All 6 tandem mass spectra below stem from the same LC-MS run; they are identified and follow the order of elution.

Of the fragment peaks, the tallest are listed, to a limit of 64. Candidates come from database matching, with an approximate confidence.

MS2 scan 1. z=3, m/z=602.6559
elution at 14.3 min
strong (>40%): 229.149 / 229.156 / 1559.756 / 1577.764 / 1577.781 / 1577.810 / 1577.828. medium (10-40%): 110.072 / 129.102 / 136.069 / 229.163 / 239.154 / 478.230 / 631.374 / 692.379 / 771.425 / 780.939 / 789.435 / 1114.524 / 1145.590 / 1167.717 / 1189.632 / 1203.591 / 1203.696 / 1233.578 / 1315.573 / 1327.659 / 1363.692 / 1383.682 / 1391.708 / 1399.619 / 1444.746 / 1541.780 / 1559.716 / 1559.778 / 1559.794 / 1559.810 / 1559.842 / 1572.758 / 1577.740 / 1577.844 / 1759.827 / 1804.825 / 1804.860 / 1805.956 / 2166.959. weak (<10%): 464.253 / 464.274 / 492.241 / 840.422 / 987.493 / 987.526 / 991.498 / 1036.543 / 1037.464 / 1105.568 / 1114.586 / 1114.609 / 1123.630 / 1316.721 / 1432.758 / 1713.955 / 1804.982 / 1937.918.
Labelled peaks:
  229.156 y2 +PL
  1114.586 y10
  692.379 b7
  789.435 b8 +P
  1316.721 b12
  1577.781 b15 +SSS
  771.425 b8-H2O
  1559.778 b15-H2O
  1805.956 precursor
  110.072 immonium H
Suggested sequence: VPGSHLTPIERESSSPL
Confidence: 90%

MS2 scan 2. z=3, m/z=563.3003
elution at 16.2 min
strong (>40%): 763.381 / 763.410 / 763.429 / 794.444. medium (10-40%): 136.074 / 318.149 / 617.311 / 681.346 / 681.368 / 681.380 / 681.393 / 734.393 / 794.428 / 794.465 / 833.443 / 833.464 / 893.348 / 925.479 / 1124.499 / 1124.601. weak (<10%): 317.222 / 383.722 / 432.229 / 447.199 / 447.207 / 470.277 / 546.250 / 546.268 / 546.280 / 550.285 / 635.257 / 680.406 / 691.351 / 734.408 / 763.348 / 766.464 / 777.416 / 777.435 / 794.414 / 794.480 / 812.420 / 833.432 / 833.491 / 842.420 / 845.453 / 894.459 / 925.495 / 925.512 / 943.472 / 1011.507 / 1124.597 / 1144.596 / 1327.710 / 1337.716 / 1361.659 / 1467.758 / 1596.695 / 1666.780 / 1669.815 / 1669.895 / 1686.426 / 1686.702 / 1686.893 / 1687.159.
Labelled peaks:
  317.222 y3 +VAK
  763.410 y7
  894.459 y8 +M
  681.368 b6
  794.444 b7 +L
  925.495 b8 +M
  550.285 b5-NH3
  777.416 b7-NH3
  766.464 a7
  318.149 internal PGY
  470.277 internal KINN
  546.268 internal PGYEV
  680.406 internal PKINNL
  136.074 immonium Y
Suggested sequence: NPKINNLMPGYEVAK
Confidence: 90%

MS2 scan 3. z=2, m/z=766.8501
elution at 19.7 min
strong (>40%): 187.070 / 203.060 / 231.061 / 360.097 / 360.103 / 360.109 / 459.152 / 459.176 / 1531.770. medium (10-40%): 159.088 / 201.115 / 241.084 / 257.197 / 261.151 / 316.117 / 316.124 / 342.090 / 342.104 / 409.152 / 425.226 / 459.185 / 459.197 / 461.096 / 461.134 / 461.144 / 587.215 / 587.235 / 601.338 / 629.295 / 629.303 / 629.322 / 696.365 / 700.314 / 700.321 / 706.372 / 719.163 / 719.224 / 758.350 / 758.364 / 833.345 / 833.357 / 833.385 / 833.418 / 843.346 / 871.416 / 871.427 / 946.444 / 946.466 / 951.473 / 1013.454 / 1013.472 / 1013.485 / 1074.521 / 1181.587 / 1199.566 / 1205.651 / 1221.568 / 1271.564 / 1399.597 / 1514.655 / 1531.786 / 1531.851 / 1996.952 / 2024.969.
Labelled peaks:
  1074.521 y9
  231.061 b2 +DD
  360.103 b3 +E
  459.176 b4 +V
  1399.597 b12
  700.321 b12++
  342.090 b3-H2O
  203.060 a2
  758.350 precursor-NH3++
Suggested sequence: DDEVFVLEAHPFD
Confidence: 90%

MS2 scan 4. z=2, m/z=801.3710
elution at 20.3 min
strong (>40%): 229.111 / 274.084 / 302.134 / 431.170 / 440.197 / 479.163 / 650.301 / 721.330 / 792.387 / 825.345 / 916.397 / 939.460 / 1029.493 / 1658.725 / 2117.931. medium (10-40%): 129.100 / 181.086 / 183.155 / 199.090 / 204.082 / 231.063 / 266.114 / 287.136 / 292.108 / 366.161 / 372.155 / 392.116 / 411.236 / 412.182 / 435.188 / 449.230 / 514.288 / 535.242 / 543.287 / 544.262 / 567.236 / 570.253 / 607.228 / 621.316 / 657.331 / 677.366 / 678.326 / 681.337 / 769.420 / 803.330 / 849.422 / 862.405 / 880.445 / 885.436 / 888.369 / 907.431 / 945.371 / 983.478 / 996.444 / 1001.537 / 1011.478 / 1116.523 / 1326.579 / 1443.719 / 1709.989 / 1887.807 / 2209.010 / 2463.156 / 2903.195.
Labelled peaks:
  302.134 y3 +PEG
  888.369 y10
  945.371 y11 +G
  229.111 b2 +ID
  431.170 b4 +DS
  544.262 b5 +L
  657.331 b6 +I
  885.436 b9 +GGN
  939.460 b10-NH3
  792.387 precursor-H2O++
Suggested sequence: IDDSLIGGNASAEGPEG
Confidence: 90%

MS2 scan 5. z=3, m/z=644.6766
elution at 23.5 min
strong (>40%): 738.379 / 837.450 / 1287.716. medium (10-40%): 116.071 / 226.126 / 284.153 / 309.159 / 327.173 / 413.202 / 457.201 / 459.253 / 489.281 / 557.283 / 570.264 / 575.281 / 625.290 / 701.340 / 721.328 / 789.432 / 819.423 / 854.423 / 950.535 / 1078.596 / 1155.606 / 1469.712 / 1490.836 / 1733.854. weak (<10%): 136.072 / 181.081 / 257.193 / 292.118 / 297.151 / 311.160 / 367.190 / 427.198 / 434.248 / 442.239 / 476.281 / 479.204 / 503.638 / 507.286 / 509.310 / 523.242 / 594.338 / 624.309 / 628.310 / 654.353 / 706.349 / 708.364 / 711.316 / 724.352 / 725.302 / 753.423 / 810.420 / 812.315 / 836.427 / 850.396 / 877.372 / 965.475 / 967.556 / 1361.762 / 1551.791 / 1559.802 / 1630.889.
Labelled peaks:
  116.071 y1 +P
  854.423 y8
  442.239 b5
  738.379 b8 +QPA
  837.450 b9 +V
  950.535 b10 +L
  1078.596 b11 +Q
  1361.762 b14 +PSV
  327.173 y3-H2O
  836.427 y8-H2O
  965.475 y9-NH3
  1559.802 y15-H2O
  819.423 b9-H2O
  413.202 internal PSVE
  457.201 internal PGSSQ
  509.310 internal PAVLQ
Suggested sequence: LPGSSQPAVLQPSVEPTQP
Confidence: 90%

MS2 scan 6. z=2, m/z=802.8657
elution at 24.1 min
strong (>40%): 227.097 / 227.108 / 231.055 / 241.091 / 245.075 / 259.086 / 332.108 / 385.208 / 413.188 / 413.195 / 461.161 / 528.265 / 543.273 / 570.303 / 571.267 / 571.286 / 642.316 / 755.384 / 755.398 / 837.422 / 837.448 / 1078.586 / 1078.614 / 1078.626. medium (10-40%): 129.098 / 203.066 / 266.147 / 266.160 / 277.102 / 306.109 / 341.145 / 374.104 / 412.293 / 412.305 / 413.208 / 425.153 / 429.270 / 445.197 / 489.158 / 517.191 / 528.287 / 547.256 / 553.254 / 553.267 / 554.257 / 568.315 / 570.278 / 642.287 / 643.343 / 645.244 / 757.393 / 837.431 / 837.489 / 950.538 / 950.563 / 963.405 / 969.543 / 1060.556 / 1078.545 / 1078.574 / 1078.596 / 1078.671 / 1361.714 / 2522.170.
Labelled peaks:
  277.102 y2 +EE
  963.405 y8
  571.267 b5
  642.316 b6 +A
  755.398 b7 +I
  969.543 b9 +LT
  259.086 y2-H2O
  553.267 b5-H2O
  554.257 b5-NH3
  543.273 a5
Suggested sequence: [Acetyl]-ADDKVAILTDDEEE
Confidence: 90%

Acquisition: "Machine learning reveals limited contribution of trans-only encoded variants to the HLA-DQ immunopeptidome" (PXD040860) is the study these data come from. The sample under study is from Homo sapiens. Protease treatment was omitted before the peptides were measured. Measured on TripleTOF 5600.